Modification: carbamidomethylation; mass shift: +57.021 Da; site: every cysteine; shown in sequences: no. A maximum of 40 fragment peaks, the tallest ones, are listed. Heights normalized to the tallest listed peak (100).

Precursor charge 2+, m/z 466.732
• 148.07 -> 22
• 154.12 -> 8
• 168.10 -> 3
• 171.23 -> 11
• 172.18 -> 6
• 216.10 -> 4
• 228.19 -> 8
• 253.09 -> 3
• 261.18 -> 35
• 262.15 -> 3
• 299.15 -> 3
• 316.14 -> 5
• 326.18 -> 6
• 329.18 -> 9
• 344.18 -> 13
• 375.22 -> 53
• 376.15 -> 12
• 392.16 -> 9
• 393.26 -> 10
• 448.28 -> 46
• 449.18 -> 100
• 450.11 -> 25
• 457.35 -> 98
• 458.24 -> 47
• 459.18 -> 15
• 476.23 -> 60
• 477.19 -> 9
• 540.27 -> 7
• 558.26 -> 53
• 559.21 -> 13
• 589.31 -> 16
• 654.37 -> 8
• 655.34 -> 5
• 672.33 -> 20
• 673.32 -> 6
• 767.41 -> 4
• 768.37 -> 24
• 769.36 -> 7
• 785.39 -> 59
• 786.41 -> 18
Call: N[+0.9840]DILTNLE (prob. 0.95)
Modifications: deamidation on N1; Monoisotopic mass: 931.4498 Da; Share of listed intensity explained: 52%; Cleavages seen: 5 of 7; Protein match: SWI/SNF chromatin-remodeling complex subunit SWI1 (SWI1, P09547); Residues: 1307-1314; Protein's organism: Saccharomyces cerevisiae; Order taken from the database: N1-I3
Assigned peaks: 476.23: y4 | 785.39: b7 | 375.22: y3 | 558.26: b5 | 261.18: y2 | 768.37: b7-NH3 | 148.07: y1 | 672.33: b6 | 786.41: b7 M+1 | 589.31: y5 | 344.18: b3 | 559.21: b5 M+1 | 376.15: y3 M+1 | 477.19: y4 M+1 | 654.37: b6-H2O | 769.36: b7-NH3 M+1 | 540.27: b5-H2O | 326.18: b3-H2O | 673.32: b6 M+1 | 316.14: a3 | 767.41: b7-H2O

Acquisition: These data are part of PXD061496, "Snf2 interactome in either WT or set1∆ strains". The specimen is from Saccharomyces cerevisiae. Sample conditions: material: Snf2-GFP affinity purification; extract: GFP nanobody pull-down, in-gel trypsin digest. The enzyme used for digestion was trypsin. Analysis was carried out on Orbitrap Fusion. Fragment masses are of low resolution, good to about 0.5 m/z.